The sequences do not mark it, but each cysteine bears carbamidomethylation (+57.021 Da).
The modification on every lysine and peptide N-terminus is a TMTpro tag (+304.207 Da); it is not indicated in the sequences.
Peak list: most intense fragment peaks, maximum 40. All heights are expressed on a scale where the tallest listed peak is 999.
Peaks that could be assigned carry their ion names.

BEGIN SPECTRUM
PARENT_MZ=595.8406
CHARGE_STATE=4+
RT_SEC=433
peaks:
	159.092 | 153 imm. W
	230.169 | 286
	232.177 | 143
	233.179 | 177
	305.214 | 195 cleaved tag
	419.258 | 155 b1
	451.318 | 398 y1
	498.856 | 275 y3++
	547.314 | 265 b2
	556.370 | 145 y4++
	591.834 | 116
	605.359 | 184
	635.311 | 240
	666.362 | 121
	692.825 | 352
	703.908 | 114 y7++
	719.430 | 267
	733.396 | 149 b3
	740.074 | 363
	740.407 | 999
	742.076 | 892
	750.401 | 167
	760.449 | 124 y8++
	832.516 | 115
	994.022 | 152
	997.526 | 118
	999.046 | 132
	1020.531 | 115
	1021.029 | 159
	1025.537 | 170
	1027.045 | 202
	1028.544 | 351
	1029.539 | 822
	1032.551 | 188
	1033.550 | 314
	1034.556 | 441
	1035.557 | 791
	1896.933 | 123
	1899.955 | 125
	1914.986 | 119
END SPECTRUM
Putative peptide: NQWQLSADDLKK, carrying a sodium ion in place of a proton (+21.982 Da) at an undetermined site, probability 90%
Measured neutral mass: 2379.333 Da

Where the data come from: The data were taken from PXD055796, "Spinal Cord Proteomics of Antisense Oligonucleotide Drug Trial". The sample was sourced from Homo sapiens. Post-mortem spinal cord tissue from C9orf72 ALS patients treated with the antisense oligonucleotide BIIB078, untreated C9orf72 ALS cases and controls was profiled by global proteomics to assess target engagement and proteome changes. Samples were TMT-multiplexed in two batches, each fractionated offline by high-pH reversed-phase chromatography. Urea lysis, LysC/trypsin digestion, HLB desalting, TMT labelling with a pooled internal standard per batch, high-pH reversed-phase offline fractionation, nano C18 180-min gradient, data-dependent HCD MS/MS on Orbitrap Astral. Conditions of this sample: run type: fraction series; material: spinal cord tissue; extract: high-pH reversed-phase peptide fraction; fraction: 06. Digested with trypsin. The instrument was Orbitrap Astral, and the fragmentation method was HCD.